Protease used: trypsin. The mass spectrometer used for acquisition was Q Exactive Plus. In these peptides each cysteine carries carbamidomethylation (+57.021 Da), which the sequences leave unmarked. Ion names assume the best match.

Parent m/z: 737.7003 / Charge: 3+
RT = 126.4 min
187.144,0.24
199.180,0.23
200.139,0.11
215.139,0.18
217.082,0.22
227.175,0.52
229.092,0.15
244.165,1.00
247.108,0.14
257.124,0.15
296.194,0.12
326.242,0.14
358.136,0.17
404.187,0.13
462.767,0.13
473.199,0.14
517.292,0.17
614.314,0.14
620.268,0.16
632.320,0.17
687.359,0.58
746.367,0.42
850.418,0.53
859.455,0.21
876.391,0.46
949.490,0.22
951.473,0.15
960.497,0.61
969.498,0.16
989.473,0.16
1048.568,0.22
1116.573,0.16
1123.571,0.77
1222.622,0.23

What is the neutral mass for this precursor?
2210.079 Da = 3 × (m/z − 1.00728).

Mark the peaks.
TL-CO internal	187.144
TL internal	215.139
b2	217.082
y2	244.165
QQ internal	257.124
b4	473.199
y5	517.292
y6-H2O	614.314
b5	620.268
y6	632.320
y7	746.367
y8	859.455
b7	876.391
y9	960.497
b8	989.473
y10	1123.571
y11	1222.622

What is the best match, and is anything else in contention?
{"SEQQFQQIVYTLNDTTAPK": "99%"}

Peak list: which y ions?
y2, y5, y6, y7, y8, y9, y10 and y11.

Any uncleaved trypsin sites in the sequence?
No missed sites.

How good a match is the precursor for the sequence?
Taking 737.7025 as the calculated m/z, the error equals -2.9 ppm.